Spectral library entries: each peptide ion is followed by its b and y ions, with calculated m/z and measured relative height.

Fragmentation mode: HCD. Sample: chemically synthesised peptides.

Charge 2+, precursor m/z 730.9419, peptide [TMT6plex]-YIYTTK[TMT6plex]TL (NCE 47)
393.234; 999 [b1]
506.318; 410 [b2]
590.407; 80 [y3]
669.381; 180 [b3]
691.455; 80 [y4]
770.429; 80 [b4]
792.503; 70 [y5]
871.476; 20 [b5]
955.566; 50 [y6]
1068.650; 20 [y7]

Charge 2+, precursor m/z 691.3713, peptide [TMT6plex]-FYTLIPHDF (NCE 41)
377.239; 180 [b1]
418.172; 150 [y3]
515.225; 60 [y4]
540.302; 310 [b2]
641.350; 999 [b3]
754.434; 909 [b4]
867.518; 230 [b5]

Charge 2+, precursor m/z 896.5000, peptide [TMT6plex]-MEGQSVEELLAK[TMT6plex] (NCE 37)
361.211; 579 [b1]
376.276; 999 [y1]
447.313; 909 [y2]
490.253; 639 [b2]
547.275; 230 [b3]
560.397; 490 [y3]
673.481; 310 [y4]
675.333; 400 [b4]
762.365; 400 [b5]
802.524; 200 [y5]
861.434; 230 [b6]
931.566; 220 [y6]
990.476; 300 [b7]
1030.635; 90 [y7]
1117.667; 140 [y8]
1119.519; 490 [b8]
1232.603; 340 [b9]
1245.725; 30 [y9]
1302.747; 130 [y10]
1345.687; 210 [b10]
1416.724; 110 [b11]
1431.789; 80 [y11]

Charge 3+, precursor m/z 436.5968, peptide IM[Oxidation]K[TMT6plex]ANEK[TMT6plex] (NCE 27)
261.127; 140 [b2]
309.696; 490 [b3^2+]
345.215; 210 [b4^2+]
345.703; 50 [y4^2+]
376.276; 500 [y1]
402.236; 130 [b5^2+]
466.757; 70 [b6^2+]
505.318; 509 [y2]
524.332; 999 [y5^2+]
597.849; 270 [y6^2+]
619.361; 340 [y3]
689.422; 50 [b4]
690.398; 210 [y4]

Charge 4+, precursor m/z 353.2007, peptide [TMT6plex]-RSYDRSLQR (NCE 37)
175.119; 999 [y1]
193.639; 150 [b1^2+]
237.155; 100 [b2^2+]
303.178; 629 [y2]
318.687; 60 [b3^2+]
330.201; 300 [y5^2+]
332.180; 50 [b6^3+]
376.200; 559 [b4^2+]
387.714; 220 [y6^2+]
412.561; 70 [b8^3+]
416.262; 230 [y3]
454.251; 40 [b5^2+]
469.246; 190 [y7^2+]
503.294; 440 [y4]
512.762; 210 [y8^2+]
554.309; 40 [b7^2+]
636.367; 50 [b3]
751.394; 110 [b4]